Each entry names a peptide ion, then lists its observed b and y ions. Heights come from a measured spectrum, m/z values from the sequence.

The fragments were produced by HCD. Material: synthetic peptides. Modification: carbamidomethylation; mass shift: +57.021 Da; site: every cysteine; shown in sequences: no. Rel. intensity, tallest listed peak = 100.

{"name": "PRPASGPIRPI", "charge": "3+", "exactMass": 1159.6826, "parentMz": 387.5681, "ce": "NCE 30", "peak_mz": [132.102, 211.629, 229.155, 254.161, 255.145, 283.656, 298.200, 326.711, 332.182, 351.214, 385.256, 422.251, 466.775, 498.340, 509.283, 532.322, 566.305, 595.393, 652.414, 739.446, 810.483], "abundance": [7, 10, 13, 44, 10, 11, 91, 8, 5, 3, 50, 30, 6, 100, 13, 12, 68, 65, 30, 13, 4], "annotation": ["y1", "b4++", "y2", "b2", "b5++", "b6++", "y5++", "y6++", "b7++", "b3", "y3", "b4", "b9++", "y4", "b5", "y10++", "b6", "y5", "y6", "y7", "y8"]}

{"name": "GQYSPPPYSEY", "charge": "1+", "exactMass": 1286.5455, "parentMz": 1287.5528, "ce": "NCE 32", "peak_mz": [186.087, 349.151, 398.156, 436.183, 533.235, 561.219, 630.288, 658.272, 755.325, 852.377, 939.409], "abundance": [5, 2, 2, 1, 2, 1, 2, 16, 100, 87, 2], "annotation": ["b2", "b3", "y3", "b4", "b5", "y4", "b6", "y5", "y6", "y7", "y8"]}

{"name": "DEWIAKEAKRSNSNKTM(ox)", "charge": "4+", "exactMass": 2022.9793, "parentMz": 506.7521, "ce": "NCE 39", "peak_mz": [166.053, 245.077, 255.123, 267.101, 361.185, 384.865, 395.196, 431.156, 470.577, 477.227, 494.256, 531.951, 536.277, 541.275, 576.793, 593.977, 596.271, 614.328, 636.991, 641.314, 705.362, 740.880, 758.381, 797.422], "abundance": [49, 50, 4, 49, 2, 8, 15, 16, 40, 11, 76, 53, 8, 29, 46, 38, 5, 5, 6, 81, 40, 100, 5, 17], "annotation": ["y1", "b2", "y4++", "y2", "y9+++", "y10+++", "y3", "b3", "y12+++", "y8++", "y13+++", "y14+++", "b9++", "y9++", "y10++", "y15+++", "y5", "b10++", "y16+++", "y11++", "y12++", "y13++", "b13++", "y14++"]}

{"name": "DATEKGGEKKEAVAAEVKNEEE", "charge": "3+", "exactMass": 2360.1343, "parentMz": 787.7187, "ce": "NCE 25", "peak_mz": [148.060, 187.071, 277.103, 288.119, 417.162, 520.189, 522.770, 587.291, 602.278, 622.810, 648.284, 672.344, 707.862, 723.360, 743.381, 747.352, 807.902, 857.436, 876.395, 908.950, 916.437, 921.484, 947.432, 972.997, 978.505, 1018.469, 1037.519, 1043.027, 1107.548, 1117.537, 1188.574, 1317.617], "abundance": [11, 5, 5, 6, 6, 5, 17, 20, 3, 40, 16, 100, 60, 9, 38, 16, 30, 27, 19, 23, 7, 11, 26, 10, 6, 38, 3, 14, 16, 10, 4, 4], "annotation": ["y1", "b2", "y2", "b3", "b4", "y4", "b10++", "b11++", "b6", "b12++", "y5", "b13++", "b14++", "y13++", "b15++", "y6", "b16++", "b17++", "y7", "y17++", "b9", "b18++", "y8", "y18++", "b19++", "y9", "y19++", "b20++", "b21++", "y10", "y11", "y12"]}

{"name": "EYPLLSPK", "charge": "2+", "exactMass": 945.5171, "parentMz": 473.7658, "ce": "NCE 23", "peak_mz": [147.113, 244.166, 293.113, 327.713, 331.198, 444.282, 557.366, 654.419], "abundance": [1, 4, 11, 100, 29, 8, 7, 52], "annotation": ["y1", "y2", "b2", "y6++", "y3", "y4", "y5", "y6"]}

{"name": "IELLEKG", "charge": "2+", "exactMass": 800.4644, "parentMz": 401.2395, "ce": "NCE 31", "peak_mz": [204.134, 243.134, 333.177, 356.218, 446.261, 559.345, 688.388], "abundance": [86, 100, 48, 25, 43, 52, 33], "annotation": ["y2", "b2", "y3", "b3", "y4", "y5", "y6"]}

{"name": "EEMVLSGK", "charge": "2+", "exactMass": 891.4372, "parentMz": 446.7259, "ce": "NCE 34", "peak_mz": [147.113, 204.134, 259.092, 291.166, 390.133, 404.250, 503.319, 634.359, 763.402], "abundance": [17, 44, 13, 100, 2, 87, 40, 28, 2], "annotation": ["y1", "y2", "b2", "y3", "b3", "y4", "y5", "y6", "y7"]}

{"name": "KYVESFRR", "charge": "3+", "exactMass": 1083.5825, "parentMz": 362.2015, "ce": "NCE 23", "peak_mz": [175.119, 283.164, 347.685, 397.219, 478.751], "abundance": [2, 5, 2, 23, 100], "annotation": ["y1", "y4++", "y5++", "y6++", "y7++"]}

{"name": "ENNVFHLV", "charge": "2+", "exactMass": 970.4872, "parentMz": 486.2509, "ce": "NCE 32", "peak_mz": [118.086, 231.170, 244.093, 358.136, 368.229, 457.204, 515.298, 614.366, 728.409, 741.331, 842.452, 854.416], "abundance": [27, 18, 31, 19, 100, 4, 92, 22, 25, 3, 10, 5], "annotation": ["y1", "y2", "b2", "b3", "y3", "b4", "y4", "y5", "y6", "b6", "y7", "b7"]}

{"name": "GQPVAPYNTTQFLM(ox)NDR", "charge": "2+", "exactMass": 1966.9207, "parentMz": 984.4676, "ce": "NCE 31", "peak_mz": [175.119, 186.087, 283.140, 290.146, 382.208, 404.189, 453.246, 551.224, 664.308, 758.348, 793.867, 811.377, 891.928, 939.435, 1040.483, 1141.531, 1255.574, 1418.637, 1515.690, 1586.727, 1685.795, 1782.848], "abundance": [14, 57, 24, 5, 19, 10, 31, 13, 10, 41, 26, 17, 21, 14, 15, 15, 17, 6, 100, 24, 3, 5], "annotation": ["y1", "b2", "b3", "y2", "b4", "y3", "b5", "y4", "y5", "y12++", "y13++", "y6", "y15++", "y7", "y8", "y9", "y10", "y11", "y12", "y13", "y14", "y15"]}

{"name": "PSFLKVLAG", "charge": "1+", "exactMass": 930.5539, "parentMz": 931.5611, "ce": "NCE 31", "peak_mz": [185.092, 332.160, 445.245, 487.324, 573.340, 672.408, 785.492, 856.529], "abundance": [15, 79, 76, 13, 64, 100, 70, 48], "annotation": ["b2", "b3", "b4", "y5", "b5", "b6", "b7", "b8"]}

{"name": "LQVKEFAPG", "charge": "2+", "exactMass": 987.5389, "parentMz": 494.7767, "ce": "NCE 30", "peak_mz": [173.092, 242.150, 244.129, 341.218, 598.356, 648.335, 745.424, 747.404, 816.461, 875.462], "abundance": [100, 19, 5, 4, 2, 3, 7, 10, 24, 5], "annotation": ["y2", "b2", "y3", "b3", "b5", "y6", "b6", "y7", "b7", "y8"]}